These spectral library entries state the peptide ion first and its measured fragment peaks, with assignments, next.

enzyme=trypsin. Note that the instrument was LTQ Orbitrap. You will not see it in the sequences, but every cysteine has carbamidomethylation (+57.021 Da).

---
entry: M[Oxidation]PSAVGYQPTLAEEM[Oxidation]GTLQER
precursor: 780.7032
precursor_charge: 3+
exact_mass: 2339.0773
m_z: [136.08, 147.11, 164.05, 175.12, 178.27, 181.10, 183.15, 199.11, 199.18, 208.23, 245.10, 304.17, 315.13, 326.17, 361.66, 432.22, 438.26, 502.24, 559.26, 606.31, 703.37, 722.31, 762.30, 763.31, 786.40, 787.39, 850.37, 851.40, 915.46, 916.49, 920.54, 925.56, 979.43, 1001.44, 1044.50, 1108.50, 1115.53, 1179.53, 1228.59, 1333.50]
y: [30, 18, 14, 32, 14, 59, 26, 19, 15, 14, 22, 26, 15, 16, 15, 27, 17, 32, 26, 19, 100, 45, 33, 18, 47, 26, 86, 57, 34, 21, 17, 24, 29, 20, 48, 36, 62, 34, 21, 21]
label: ["imm. Y", null, null, "y1+", null, "b2-CH4SO+", null, "internal PT", null, null, "b2+", "y2+", null, null, null, "y3+", null, "b5+", "b6+", null, "y6+", "b7+", null, null, null, null, "b8+", null, null, null, null, null, null, null, "y9-CH4SO+", "y9+", "y10-CH4SO+", "y10+", null, null]
Match confidence: confident

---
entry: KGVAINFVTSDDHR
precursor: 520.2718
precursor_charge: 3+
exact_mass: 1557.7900
m_z: [110.07, 120.08, 129.10, 167.06, 175.12, 178.13, 223.16, 232.14, 251.15, 299.06, 300.06, 301.06, 312.18, 316.17, 345.98, 346.23, 356.23, 364.24, 416.04, 427.21, 432.22, 469.32, 478.25, 495.28, 502.25, 503.24, 542.23, 545.31, 566.33, 583.36, 629.26, 676.35, 679.33, 702.44, 713.40, 730.31, 778.39, 789.43, 829.40, 902.52]
y: [18, 13, 3, 4, 8, 6, 59, 9, 29, 12, 14, 4, 24, 3, 3, 10, 4, 6, 4, 4, 5, 5, 5, 3, 5, 4, 3, 8, 6, 12, 9, 22, 3, 3, 3, 28, 3, 100, 6, 27]
label: ["imm. H", "imm. F", null, null, "y1+", null, null, null, null, null, null, null, "y2+", null, null, null, "b4+", null, null, "y3+", null, "b5+", null, null, null, null, "y4+", null, "b6-NH3+", "b6+", "y5+", null, null, null, "b7-NH3+", "y6+", null, null, null, null]
Match confidence: confident